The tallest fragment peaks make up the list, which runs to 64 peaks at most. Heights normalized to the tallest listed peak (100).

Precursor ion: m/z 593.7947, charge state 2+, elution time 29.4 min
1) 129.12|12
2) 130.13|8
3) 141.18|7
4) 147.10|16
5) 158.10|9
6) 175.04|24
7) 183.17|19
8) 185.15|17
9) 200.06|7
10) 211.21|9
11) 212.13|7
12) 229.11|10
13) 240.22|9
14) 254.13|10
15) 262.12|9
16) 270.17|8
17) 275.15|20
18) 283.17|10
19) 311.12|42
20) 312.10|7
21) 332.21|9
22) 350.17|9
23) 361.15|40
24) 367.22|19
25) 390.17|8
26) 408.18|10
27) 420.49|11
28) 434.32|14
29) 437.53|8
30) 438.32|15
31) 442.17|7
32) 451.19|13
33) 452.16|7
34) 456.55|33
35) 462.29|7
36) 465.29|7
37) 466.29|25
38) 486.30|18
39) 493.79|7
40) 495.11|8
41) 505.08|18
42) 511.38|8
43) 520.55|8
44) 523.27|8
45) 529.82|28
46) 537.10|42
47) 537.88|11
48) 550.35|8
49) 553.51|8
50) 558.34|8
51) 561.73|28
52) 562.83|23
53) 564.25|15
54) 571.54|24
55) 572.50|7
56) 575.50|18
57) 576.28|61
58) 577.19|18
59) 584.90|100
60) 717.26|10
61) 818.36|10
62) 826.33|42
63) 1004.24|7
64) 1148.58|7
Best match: [+26.0157]-RGETSGPDVSR
Match confidence: more likely than not, 75%
Observed mass: 1185.575 Da
Interpreted peaks:
1) 129.12|12 = unassigned
2) 130.13|8 = unassigned
3) 141.18|7 = unassigned
4) 147.10|16 = unassigned
5) 158.10|9 = y1-NH3
6) 175.04|24 = y1
7) 183.17|19 = b1
8) 185.15|17 = unassigned
9) 200.06|7 = unassigned
10) 211.21|9 = unassigned
11) 212.13|7 = unassigned
12) 229.11|10 = unassigned
13) 240.22|9 = b2
14) 254.13|10 = unassigned
15) 262.12|9 = y2
16) 270.17|8 = unassigned
17) 275.15|20 = unassigned
18) 283.17|10 = unassigned
19) 311.12|42 = unassigned
20) 312.10|7 = unassigned
21) 332.21|9 = unassigned
22) 350.17|9 = unassigned
23) 361.15|40 = y3
24) 367.22|19 = unassigned
25) 390.17|8 = unassigned
26) 408.18|10 = unassigned
27) 420.49|11 = unassigned
28) 434.32|14 = unassigned
29) 437.53|8 = unassigned
30) 438.32|15 = unassigned
31) 442.17|7 = a4
32) 451.19|13 = unassigned
33) 452.16|7 = unassigned
34) 456.55|33 = unassigned
35) 462.29|7 = unassigned
36) 465.29|7 = y9-H2O(2+)
37) 466.29|25 = unassigned
38) 486.30|18 = unassigned
39) 493.79|7 = y10-H2O(2+)
40) 495.11|8 = unassigned
41) 505.08|18 = unassigned
42) 511.38|8 = unassigned
43) 520.55|8 = unassigned
44) 523.27|8 = unassigned
45) 529.82|28 = unassigned
46) 537.10|42 = unassigned
47) 537.88|11 = unassigned
48) 550.35|8 = unassigned
49) 553.51|8 = unassigned
50) 558.34|8 = unassigned
51) 561.73|28 = unassigned
52) 562.83|23 = unassigned
53) 564.25|15 = unassigned
54) 571.54|24 = unassigned
55) 572.50|7 = unassigned
56) 575.50|18 = unassigned
57) 576.28|61 = unassigned
58) 577.19|18 = unassigned
59) 584.90|100 = prec-H2O(2+)
60) 717.26|10 = y7
61) 818.36|10 = y8
62) 826.33|42 = b8
63) 1004.24|7 = y10
64) 1148.58|7 = unassigned

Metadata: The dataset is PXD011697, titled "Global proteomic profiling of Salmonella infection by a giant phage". Sample source (organism): Salmonella phage SPN3US. Experimental condition: material: cells; medium: M9CA medium with glucose. Proteins were digested with trypsin. These spectra were measured on Orbitrap Fusion Lumos. Low-resolution MS/MS; allow 0.5 m/z on fragment masses.